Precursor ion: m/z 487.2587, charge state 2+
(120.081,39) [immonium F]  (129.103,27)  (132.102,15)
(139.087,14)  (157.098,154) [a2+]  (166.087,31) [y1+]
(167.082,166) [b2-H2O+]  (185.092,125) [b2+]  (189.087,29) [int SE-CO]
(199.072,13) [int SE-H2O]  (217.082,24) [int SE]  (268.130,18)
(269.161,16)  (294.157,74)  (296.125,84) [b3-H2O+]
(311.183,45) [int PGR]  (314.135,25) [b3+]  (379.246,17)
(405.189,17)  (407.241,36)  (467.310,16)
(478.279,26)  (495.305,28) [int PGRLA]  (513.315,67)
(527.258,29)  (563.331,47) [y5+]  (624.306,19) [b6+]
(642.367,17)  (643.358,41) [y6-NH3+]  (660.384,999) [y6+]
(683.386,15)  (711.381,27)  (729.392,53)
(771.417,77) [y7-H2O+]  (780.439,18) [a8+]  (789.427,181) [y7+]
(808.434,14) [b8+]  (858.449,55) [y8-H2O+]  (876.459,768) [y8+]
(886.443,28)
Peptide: PSEPGRLAF
Assignment confidence: confident
Modified residues: none
Formula: C44H68N12O13
Precursor error: -0.0 ppm
Bond coverage: 6 of 8
Protein's organism: Homo sapiens
Residues whose order the peaks leave open: G5-R6, L7-A8

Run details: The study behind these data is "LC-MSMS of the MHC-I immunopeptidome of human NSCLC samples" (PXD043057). This one is from Homo sapiens. Conditions of this sample: material: lung tumor tissue; clinical group: non-small cell lung carcinoma; extract: MHC class I immunoprecipitation (W6/32), eluted peptides. The peptides under study were measured in the absence of a protease digestion step. MS instrument: orbitrap.